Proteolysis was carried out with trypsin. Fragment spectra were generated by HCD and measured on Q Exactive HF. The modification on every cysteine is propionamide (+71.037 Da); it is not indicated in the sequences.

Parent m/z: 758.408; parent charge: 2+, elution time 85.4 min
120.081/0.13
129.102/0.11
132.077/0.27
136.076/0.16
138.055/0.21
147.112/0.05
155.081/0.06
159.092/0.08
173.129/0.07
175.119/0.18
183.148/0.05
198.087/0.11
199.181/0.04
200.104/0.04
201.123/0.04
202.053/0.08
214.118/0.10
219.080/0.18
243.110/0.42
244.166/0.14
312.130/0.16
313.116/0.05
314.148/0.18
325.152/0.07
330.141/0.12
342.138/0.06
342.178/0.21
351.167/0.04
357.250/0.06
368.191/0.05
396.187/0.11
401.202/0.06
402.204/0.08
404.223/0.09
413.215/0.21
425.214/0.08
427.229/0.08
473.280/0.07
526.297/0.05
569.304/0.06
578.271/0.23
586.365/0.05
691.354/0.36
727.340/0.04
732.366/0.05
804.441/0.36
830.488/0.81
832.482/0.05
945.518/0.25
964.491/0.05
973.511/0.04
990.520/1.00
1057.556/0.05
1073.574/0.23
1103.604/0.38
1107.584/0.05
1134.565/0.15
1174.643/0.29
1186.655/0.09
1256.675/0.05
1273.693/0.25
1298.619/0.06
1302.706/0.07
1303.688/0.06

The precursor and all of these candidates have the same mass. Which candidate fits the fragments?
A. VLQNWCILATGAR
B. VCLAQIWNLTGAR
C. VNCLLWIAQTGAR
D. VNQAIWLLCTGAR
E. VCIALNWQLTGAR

D fits best.

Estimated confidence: near certain, 99%
Assigned peaks:
- 990.52: y8
- 243.11: int NQ
- 1103.60: y9
- 804.44: y7
- 691.35: y6
- 1174.64: y10
- 578.27: y5
- 413.22: b4
- 342.18: b3
- 175.12: y1
- 314.15: int NQA
- 396.19: b4-17
- 214.12: b2
- 404.22: y4
- 427.23: int NQAI
- 159.09: imm(W)
- 325.15: b3-17
- 1302.71: y11
- 526.30: b5
- 200.10: int QA